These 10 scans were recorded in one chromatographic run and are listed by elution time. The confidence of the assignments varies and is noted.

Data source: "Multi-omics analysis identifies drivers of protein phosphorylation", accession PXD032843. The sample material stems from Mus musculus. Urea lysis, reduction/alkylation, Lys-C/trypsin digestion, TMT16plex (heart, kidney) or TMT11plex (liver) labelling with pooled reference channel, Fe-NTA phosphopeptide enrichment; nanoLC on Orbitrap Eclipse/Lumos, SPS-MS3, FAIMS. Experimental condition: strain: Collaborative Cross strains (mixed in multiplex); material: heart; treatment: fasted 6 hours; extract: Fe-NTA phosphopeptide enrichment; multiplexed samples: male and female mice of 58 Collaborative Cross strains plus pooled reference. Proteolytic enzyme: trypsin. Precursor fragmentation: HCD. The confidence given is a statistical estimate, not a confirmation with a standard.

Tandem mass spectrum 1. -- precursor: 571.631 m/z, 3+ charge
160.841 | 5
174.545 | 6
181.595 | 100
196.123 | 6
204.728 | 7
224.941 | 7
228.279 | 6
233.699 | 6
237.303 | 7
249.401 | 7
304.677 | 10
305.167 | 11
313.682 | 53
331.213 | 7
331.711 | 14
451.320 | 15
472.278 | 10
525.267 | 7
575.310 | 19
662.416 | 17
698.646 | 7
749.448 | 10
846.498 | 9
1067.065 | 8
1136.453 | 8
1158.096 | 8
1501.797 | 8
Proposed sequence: [TMTpro]-NSS[Phospho]PPPSPNK[TMTpro]
Confidence: 0.75
Competing matches: [TMTpro]-NS[Phospho]SPPPSPNK[TMTpro] (0.20)
Source protein: Plasma membrane calcium-transporting ATPase 1 (Atp2b1, G5E829); Measured neutral mass: 1711.871 Da
Explained peaks (top candidate): y1 at 451.320 | y3 at 662.416 | y3++ at 331.711 | y4 at 749.448 | y5 at 846.498 | y6++ at 472.278 | b3-H3PO4 at 575.310

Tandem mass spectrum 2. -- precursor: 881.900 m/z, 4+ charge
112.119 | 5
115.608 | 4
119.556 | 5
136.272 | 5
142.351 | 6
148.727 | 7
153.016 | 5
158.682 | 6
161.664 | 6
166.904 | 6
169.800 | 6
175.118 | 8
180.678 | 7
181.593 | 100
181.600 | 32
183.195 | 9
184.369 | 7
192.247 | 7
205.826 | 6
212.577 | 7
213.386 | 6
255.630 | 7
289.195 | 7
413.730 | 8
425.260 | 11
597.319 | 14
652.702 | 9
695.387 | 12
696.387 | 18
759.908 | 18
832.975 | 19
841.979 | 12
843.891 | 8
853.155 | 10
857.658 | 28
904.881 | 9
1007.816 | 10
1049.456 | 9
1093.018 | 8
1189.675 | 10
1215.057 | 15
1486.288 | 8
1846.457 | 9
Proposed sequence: [TMTpro]-EYVNSTSEES[Phospho]HDEDEIRPVQQQDLHR
Confidence: 0.45
Competing matches: [TMTpro]-EYVNSTS[Phospho]EESHDEDEIRPVQQQDLHR (0.30); [TMTpro]-EYVNS[Phospho]TSEESHDEDEIRPVQQQDLHR (0.10); something unlisted (0.15)
Source protein: Outer mitochondrial transmembrane helix translocase (Atad1, Q9D5T0); Measured neutral mass: 3523.571 Da
Explained peaks (top candidate): y1 at 175.118 | y3 at 425.260 | y11++ at 695.387 | y12++ at 759.908 | b2 at 597.319 | b3 at 696.387 | y20-H3PO4++ at 1215.057

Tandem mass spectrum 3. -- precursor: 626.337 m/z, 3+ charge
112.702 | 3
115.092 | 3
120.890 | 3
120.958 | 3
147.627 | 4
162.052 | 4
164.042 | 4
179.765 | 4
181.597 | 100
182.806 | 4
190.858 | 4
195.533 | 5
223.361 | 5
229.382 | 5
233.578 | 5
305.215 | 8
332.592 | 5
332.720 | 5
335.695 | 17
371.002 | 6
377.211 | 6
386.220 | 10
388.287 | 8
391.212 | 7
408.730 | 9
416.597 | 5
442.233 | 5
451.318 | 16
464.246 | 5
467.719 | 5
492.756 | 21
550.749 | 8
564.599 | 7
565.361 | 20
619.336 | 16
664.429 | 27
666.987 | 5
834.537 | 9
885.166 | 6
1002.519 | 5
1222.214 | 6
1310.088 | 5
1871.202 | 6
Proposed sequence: [TMTpro]-TGSS[Phospho]PTQGIVNK[TMTpro]
Confidence: 0.75
Competing matches: [TMTpro]-TGS[Phospho]SPTQGIVNK[TMTpro] (0.15)
Source protein: C-Jun-amino-terminal kinase-interacting protein 3 (Mapk8ip3, Q9ESN9); Measured neutral mass: 1875.989 Da
Explained peaks (top candidate): y1 at 451.318 | y2 at 565.361 | y3 at 664.429 | y3++ at 332.720 | y5 at 834.537 | b4-H3PO4 at 619.336 | b8-H3PO4 at 1002.519 | cleaved tag at 305.215

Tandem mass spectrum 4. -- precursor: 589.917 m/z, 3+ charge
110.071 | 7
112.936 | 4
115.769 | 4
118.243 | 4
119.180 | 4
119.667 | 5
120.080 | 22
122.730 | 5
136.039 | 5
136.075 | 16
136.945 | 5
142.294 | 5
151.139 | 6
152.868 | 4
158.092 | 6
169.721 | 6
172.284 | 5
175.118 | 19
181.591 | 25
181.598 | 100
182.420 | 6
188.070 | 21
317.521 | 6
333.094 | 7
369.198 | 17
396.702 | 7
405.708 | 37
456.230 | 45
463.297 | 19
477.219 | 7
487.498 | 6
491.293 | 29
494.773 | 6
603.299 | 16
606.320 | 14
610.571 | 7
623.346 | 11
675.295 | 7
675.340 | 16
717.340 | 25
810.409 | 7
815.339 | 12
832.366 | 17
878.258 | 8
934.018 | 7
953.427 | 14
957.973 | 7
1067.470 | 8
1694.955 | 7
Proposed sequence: [TMTpro]-WDS[Phospho]YDNFSGHR
Confidence: 0.99
Bond coverage: 8 of 10; Source protein: Tensin-1 (Tns1, E9Q0S6); Measured neutral mass: 1766.729 Da; Residues whose order the peaks leave open: S3-Y4, G9-H10
Explained peaks: y1 at 175.118 | y3 at 369.198 | y4 at 456.230 | y5 at 603.299 | y6 at 717.340 | y7 at 832.366 | b1 at 491.293 | b2 at 606.320 | y1-NH3 at 158.092 | y7-NH3 at 815.339 | b3-H3PO4 at 675.340 | b5-H3PO4 at 953.427 | b6-H3PO4 at 1067.470 | a1 at 463.297 | immonium H at 110.071 | immonium F at 120.080 | immonium Y at 136.075

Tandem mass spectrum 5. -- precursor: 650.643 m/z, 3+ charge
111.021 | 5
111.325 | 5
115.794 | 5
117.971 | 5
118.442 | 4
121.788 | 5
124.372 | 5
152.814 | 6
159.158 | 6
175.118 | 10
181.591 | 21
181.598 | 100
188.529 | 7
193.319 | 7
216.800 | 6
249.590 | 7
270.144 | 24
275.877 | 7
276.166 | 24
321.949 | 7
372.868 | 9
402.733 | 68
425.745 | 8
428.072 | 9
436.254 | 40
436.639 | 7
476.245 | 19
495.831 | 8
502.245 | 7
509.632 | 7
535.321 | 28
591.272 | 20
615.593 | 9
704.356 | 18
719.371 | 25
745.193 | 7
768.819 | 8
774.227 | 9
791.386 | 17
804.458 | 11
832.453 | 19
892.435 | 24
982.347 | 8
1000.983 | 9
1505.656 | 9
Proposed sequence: [TMTpro]-MVDS[Phospho]LQTSLDAETR
Confidence: 0.99
Bond coverage: 9 of 13; Measured neutral mass: 1948.907 Da; Residues whose order the peaks leave open: D3-Q6, A11-E12
Explained peaks: y1 at 175.118 | y2 at 276.166 | y4 at 476.245 | y5 at 591.272 | y6 at 704.356 | y7 at 791.386 | y8 at 892.435 | b1 at 436.254 | b2 at 535.321 | b4-H3PO4 at 719.371 | b5-H3PO4 at 832.453

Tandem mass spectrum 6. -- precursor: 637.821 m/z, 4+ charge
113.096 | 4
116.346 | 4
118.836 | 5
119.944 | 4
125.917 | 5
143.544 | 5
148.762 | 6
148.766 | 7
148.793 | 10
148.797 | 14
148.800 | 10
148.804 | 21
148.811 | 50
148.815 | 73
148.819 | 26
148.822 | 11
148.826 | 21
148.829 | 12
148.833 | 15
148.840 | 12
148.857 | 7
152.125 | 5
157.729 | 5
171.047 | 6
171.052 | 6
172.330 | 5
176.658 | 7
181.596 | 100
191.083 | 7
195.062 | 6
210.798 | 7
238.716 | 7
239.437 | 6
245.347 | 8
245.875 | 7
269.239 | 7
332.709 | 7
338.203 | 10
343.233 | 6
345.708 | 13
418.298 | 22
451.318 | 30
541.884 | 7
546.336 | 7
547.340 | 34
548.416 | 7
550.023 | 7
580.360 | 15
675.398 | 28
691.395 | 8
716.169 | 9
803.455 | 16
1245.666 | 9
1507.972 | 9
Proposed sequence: [TMTpro]-LEQQVDDLEGS[Phospho]LEQEK[TMTpro]
Confidence: 0.90
Bond coverage: 7 of 15; Measured neutral mass: 2547.255 Da; Residues whose order the peaks leave open: V5-L8, E9-Q14
Explained peaks: y1 at 451.318 | y2 at 580.360 | b1 at 418.298 | b2 at 547.340 | b3 at 675.398 | b4 at 803.455 | b8 at 1245.666 | y3-NH3 at 691.395 | y3-H2O++ at 345.708

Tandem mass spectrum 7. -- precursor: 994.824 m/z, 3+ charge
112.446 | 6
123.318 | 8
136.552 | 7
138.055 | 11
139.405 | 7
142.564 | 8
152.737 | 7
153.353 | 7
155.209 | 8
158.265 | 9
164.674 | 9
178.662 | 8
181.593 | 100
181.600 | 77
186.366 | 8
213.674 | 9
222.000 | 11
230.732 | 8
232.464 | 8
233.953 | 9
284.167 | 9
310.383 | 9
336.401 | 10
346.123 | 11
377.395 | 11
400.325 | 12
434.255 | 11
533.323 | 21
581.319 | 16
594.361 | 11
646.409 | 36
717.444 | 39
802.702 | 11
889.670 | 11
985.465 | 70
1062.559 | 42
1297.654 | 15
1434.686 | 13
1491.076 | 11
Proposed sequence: [TMTpro]-EVIATEDVASLSS[Phospho]PTLPSSSLSHDR
Confidence: 0.40
Competing matches: [TMTpro]-EVIATEDVASLS[Phospho]SPTLPSSSLSHDR (0.20); [TMTpro]-EVIATEDVAS[Phospho]LSSPTLPSSSLSHDR (0.20); [TMTpro]-EVIATEDVASLSSPT[Phospho]LPSSSLSHDR (0.10)
Source protein: LIM domain only 7 (Lmo7, A0AAQ4VMW3); Measured neutral mass: 2981.450 Da
Explained peaks (top candidate): y9 at 985.465 | b1 at 434.255 | b2 at 533.323 | b3 at 646.409 | b4 at 717.444 | b7 at 1062.559 | internal-TED at 346.123

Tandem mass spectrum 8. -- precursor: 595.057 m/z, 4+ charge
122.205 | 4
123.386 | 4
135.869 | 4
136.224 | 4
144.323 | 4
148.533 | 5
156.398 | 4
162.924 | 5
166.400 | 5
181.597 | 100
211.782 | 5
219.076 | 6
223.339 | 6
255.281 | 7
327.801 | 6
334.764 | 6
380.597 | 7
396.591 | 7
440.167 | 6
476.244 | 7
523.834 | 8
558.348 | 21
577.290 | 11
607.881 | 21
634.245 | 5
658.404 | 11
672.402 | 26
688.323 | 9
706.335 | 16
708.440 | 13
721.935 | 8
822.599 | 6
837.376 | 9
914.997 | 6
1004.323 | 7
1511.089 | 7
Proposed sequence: [TMTpro]-LVRPLYS[Phospho]VEVMETETAR
Confidence: 0.99
Bond coverage: 5 of 16; Source protein: Titin (Ttn, A2ASS6); Measured neutral mass: 2376.199 Da; Residues whose order the peaks leave open: L1-Y6, S7-V10, E14-R17
Explained peaks: y4 at 476.244 | y5 at 577.290 | y6 at 706.335 | y7 at 837.376 | b6++ at 523.834 | y6-H2O at 688.323 | b7-H3PO4++ at 558.348 | b8-H3PO4++ at 607.881 | b9-H3PO4++ at 672.402 | b10-H3PO4++ at 721.935

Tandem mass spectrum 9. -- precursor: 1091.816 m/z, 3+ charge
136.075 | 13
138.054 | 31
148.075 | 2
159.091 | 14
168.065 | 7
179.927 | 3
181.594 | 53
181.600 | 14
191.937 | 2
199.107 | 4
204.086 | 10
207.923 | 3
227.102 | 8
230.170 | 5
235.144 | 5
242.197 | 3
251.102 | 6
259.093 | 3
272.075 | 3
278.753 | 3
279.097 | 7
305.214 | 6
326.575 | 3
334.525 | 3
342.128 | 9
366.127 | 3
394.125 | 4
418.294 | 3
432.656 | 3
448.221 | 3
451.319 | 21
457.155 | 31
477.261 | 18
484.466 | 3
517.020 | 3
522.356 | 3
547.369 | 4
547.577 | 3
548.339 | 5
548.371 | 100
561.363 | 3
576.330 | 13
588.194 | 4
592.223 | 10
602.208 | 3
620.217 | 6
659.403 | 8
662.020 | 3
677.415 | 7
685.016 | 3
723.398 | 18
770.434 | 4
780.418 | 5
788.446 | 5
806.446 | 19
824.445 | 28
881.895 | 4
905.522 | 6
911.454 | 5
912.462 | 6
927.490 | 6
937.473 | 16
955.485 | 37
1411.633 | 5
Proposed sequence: [TMTpro]-GDVFTMPEDDYWS[Phospho]YDYVEEPK[TMTpro]
Confidence: 0.45
Competing matches: [TMTpro]-GDVFTMPEDDYWSYDY[Phospho]VEEPK[TMTpro] (0.25); [TMTpro]-GDVFTMPEDDYWSY[Phospho]DYVEEPK[TMTpro] (0.20); [TMTpro]-GDVFTMPEDDY[Phospho]WSYDYVEEPK[TMTpro] (0.10)
Source protein: Vitronectin (Vtn, P29788); Measured neutral mass: 3272.426 Da
Explained peaks (top candidate): y1 at 451.319 | y2 at 548.371 | y3 at 677.415 | y5 at 905.522 | b2 at 477.261 | b3 at 576.330 | b4 at 723.398 | b5 at 824.445 | b6 at 955.485 | b10 at 1411.633 | y3-H2O at 659.403 | y4-H2O at 788.446 | b6-H2O at 937.473 | a3 at 548.339 | a6 at 927.490 | internal-PE-CO at 199.107 | internal-PE at 227.102 | internal-DY-CO at 251.102 | internal-EE at 259.093 | internal-DY at 279.097 | internal-PED at 342.128 | internal-DDY at 394.125 | internal-PEDD at 457.155 | internal-PEDDY at 620.217 | immonium Y at 136.075 | immonium W at 159.091 | cleaved tag at 305.214

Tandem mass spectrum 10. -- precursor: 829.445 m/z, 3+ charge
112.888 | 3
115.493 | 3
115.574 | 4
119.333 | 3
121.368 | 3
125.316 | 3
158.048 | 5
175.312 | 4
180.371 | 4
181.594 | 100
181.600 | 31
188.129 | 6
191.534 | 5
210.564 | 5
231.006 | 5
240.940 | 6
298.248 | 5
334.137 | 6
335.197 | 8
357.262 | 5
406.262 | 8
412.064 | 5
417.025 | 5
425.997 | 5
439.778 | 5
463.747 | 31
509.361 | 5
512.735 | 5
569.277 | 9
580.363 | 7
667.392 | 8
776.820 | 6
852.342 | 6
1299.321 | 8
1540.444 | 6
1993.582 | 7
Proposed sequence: [TMTpro]-TPS[Phospho]PQEIVLEVELSEK[TMTpro]
Confidence: 0.60
Competing matches: something unlisted (0.40)
Measured neutral mass: 2485.313 Da
Explained peaks: y2 at 580.363 | y3 at 667.392 | b1 at 406.262